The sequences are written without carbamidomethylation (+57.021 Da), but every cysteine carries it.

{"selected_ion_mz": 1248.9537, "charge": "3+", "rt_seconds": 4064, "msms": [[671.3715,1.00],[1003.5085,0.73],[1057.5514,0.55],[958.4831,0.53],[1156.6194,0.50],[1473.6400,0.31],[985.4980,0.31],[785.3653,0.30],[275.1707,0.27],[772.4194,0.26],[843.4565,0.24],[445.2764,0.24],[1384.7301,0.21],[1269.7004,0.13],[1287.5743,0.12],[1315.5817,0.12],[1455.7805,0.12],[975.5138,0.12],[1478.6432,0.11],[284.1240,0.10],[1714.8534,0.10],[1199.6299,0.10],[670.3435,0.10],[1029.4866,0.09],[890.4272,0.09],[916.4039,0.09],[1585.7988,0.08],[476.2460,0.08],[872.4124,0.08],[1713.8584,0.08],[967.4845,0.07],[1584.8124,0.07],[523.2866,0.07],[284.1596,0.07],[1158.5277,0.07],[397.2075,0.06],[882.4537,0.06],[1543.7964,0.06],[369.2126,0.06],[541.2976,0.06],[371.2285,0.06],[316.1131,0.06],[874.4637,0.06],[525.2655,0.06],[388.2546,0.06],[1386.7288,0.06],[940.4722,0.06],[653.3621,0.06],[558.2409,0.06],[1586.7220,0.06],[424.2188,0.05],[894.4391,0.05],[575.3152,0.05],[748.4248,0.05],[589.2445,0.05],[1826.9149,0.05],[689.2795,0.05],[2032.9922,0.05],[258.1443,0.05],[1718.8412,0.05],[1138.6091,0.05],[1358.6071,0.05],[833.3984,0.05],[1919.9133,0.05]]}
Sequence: EKLFDEAGIPVSGTVEDMLEEADIVVDATPEGIGAK (very high)
Share of listed intensity explained: 73%
Backbone bonds with an ion: 22 of 35
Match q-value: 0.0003
Source protein: Glyceraldehyde-3-phosphate dehydrogenase (gap, A0A7J4MUU4)
Residues: 58-93
Measured neutral mass: 3743.839 Da
Order not fixed by the main ion series: E1-K2, F4-A7, P10-V11, S12-V15, E16-D17, M18-L19, P30-E31, G34-K36
Fragment annotation: 258.14 [b2] | 275.17 [y3] | 284.12 [int. PEG] | 284.16 [int. PVS] | 316.11 [int. DEA] | 371.23 [b3] | 388.25 [y4] | 397.21 [int. PEGI] | 445.28 [y5] | 525.27 [int. PEGIGA] | 541.30 [int. PVSGTV] | 653.36 [y7-H2O] | 671.37 [y7] | 772.42 [y8] | 833.40 [b7] | 843.46 [y9] | 872.41 [b8-H2O] | 890.43 [b8] | 894.44 [b17^2] | 940.47 [y10-H2O] | 958.48 [y10] | 975.51 [a9] | 985.50 [b9-H2O] | 1003.51 [b9] | 1057.55 [y11] | 1138.61 [y12-H2O] | 1156.62 [y12] | 1199.63 [b11] | 1269.70 [y13] | 1384.73 [y14] | 1455.78 [y15] | 1543.80 [b15] | 1584.81 [y16] | 1713.86 [y17] | 1714.85 [y17 isotope]

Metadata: Experimental condition: organism: SEM1b microbial consortium (Ruminiclostridium thermocellum, Coprothermobacter proteolyticus, Methanothermobacter thermautotrophicus and others); material: cells from culture; medium: spruce cellulose medium; time: 13 h. The proteins underwent trypsin digestion. Acquisition: HCD on Q Exactive.